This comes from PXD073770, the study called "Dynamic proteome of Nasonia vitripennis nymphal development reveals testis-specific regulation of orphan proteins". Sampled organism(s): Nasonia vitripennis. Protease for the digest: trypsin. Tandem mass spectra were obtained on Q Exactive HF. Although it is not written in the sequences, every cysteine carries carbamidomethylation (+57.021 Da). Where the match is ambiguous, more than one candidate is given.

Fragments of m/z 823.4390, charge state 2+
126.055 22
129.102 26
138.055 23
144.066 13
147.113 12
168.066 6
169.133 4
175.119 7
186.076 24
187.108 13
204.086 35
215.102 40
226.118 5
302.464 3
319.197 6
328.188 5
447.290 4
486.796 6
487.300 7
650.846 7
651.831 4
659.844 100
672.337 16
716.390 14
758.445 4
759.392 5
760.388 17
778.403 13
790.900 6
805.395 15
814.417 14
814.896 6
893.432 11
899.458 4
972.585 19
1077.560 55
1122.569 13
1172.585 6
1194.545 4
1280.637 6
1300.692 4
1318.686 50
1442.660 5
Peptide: DVIPVTKDESDKTAK (high)
Mods: none; Calculated monoisotopic mass: 1644.8570 Da; Precursor error: +3.9 ppm; Explained intensity: 53%; Bond coverage: 8 of 14; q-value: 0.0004; Species: Nasonia vitripennis; Precursor neutral mass: 1644.863 Da; Order not shown by the fragments: D1-V2, P4-V5, T6-K7, E9-D11, T13-A14
Matched peaks: [(147.113, "y1"), (319.197, "y3"), (447.290, "y4"), (778.403, "y7"), (893.432, "y8"), (1122.569, "y10"), (1318.686, "y12"), (659.844, "y12^2"), (716.390, "y13^2"), (215.102, "b2"), (328.188, "b3"), (129.102, "y1-H2O"), (760.388, "y7-H2O"), (1300.692, "y12-H2O"), (650.846, "y12-H2O^2"), (187.108, "a2"), (814.417, "p-H2O^2")]